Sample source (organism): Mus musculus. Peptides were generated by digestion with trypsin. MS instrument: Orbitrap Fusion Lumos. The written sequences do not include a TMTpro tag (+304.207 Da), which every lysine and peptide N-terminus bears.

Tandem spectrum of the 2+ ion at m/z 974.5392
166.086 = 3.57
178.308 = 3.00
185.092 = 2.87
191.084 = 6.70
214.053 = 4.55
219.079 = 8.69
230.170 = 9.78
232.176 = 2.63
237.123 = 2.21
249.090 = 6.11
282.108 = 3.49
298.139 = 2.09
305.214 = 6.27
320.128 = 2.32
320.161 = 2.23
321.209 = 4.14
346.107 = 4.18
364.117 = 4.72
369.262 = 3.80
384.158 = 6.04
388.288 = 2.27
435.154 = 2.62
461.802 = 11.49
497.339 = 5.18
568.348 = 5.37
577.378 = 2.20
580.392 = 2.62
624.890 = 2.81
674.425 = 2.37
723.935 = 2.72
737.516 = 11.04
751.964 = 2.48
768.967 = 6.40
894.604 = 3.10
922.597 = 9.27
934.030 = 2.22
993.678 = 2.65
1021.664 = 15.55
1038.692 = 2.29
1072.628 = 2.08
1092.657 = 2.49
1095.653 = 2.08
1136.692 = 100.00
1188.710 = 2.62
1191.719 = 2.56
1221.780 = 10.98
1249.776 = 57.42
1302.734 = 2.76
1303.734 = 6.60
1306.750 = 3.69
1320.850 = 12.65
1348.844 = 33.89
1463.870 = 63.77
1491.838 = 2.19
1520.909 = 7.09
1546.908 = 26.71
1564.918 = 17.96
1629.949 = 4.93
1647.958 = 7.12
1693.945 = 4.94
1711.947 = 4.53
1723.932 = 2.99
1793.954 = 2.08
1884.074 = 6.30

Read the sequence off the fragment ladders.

The precursor at m/z 974.5392 with charge 2+ has a neutral mass of 1947.064 Da.

y series, C-terminal end first, starting from the mass of water plus a proton (19.018):
y1 166.086: +147.068 = F
y2 237.123: +71.037 = A
y3 384.158: +147.035 = M(+15.99)
Subtract the last y ion from the whole peptide (MH+): 1563.91 = residues not identified by this step

Beginning at a proton (1.007), read the b ions from the N-terminus:
b1 737.516: +736.509 = K(+304.21) with the terminal +304.21
b3 922.597: +185.081 = a gap, perhaps A + N, or G + Q
b4 1021.664: +99.067 = V
b5 1136.692: +115.028 = D
b6 1249.776: +113.084 = L/I
b7 1348.844: +99.068 = V
b8 1463.870: +115.026 = D
b9 1564.918: +101.048 = T
b10 1711.947: +147.029 = M(+15.99)
(MH+ - H2O) less the final b ion: 218.11 = a gap, perhaps A + F

The steps fix K[gap 185.081]VDLVDTM[Oxidation]AF, where a mass stands for residues that they leave open. Leu and Ile weigh the same, so both are written L.

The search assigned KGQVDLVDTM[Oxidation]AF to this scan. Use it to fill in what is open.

185.081 Da is GQ, whose residues add up to 185.080.
Calculated mass 1947.063 Da; observed 1947.064 Da.

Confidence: 99%
Annotation: y1+ = 166.086; internal M[Oxidation]A-CO = 191.084; internal M[Oxidation]A = 219.079; y2+ = 237.123; internal TM[Oxidation] = 249.090; tag ion = 305.214; internal TM[Oxidation]A = 320.128; y3-CH4SO+ = 320.161; internal DTM[Oxidation]-H2O = 346.107; internal DTM[Oxidation] = 364.117; y3+ = 384.158; internal DTM[Oxidation]A = 435.154; b1+ = 737.516; a3+ = 894.604; b3+ = 922.597; b4+ = 1021.664; b5+ = 1136.692; a6+ = 1221.780; b6+ = 1249.776; a7+ = 1320.850; b7+ = 1348.844; b8+ = 1463.870; b9-H2O+ = 1546.908; b9+ = 1564.918; b10-CH4SO+ = 1647.958; b10-H2O+ = 1693.945; b10+ = 1711.947